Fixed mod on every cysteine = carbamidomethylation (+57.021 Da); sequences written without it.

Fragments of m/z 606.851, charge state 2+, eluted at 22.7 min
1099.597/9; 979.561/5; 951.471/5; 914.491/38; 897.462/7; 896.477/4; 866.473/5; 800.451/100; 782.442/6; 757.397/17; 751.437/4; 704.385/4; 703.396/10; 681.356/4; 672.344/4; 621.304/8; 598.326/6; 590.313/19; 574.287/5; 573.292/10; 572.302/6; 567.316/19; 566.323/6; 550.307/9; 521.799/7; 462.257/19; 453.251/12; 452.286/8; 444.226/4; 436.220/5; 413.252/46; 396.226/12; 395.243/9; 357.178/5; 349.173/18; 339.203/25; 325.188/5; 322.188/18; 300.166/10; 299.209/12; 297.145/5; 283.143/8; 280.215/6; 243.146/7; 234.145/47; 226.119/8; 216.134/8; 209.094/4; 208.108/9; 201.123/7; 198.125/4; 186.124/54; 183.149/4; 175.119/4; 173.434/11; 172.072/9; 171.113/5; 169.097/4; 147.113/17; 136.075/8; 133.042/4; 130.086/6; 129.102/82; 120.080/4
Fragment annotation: y1 +K (147.113), y2 +S (234.145), y3 +D (349.173), y4 +I (462.257), y5 +Q (590.313), y6 +L (703.396), y7 +P (800.451), y8 +N (914.491), y9^2+ +K (521.799), y10 +G (1099.597), y10^2+ (550.307), b2 +IG (171.113), b3 +K (299.209), b4 +N (413.252), b7 +PLQ (751.437), b9 +ID (979.561), y1-H2O (129.102), y1-NH3 (130.086), y2-H2O (216.134), y5-H2O (572.302), y5-NH3 (573.292), y7-H2O (782.442), y8-H2O (896.477), y8-NH3 (897.462), b4-H2O (395.243), b4-NH3 (396.226), p-NH3^2+ (598.326), internal GK (186.124), internal KN (243.146), internal GKN (300.166), internal NPL (325.188), internal PLQ (339.203), internal QID (357.178), internal PLQI (452.286), internal PLQID (567.316)
Top hit: IGKNPLQIDSK [secure]
Modified residues: none
Theoretical neutral mass: 1211.6874 Da
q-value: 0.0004

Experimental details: Sample origin: Fusobacterium nucleatum subsp. nucleatum ATCC 23726. Experimental condition: strain: ATCC 23726. enzyme=trypsin. MS2 spectra: HCD, acquired on Orbitrap Fusion.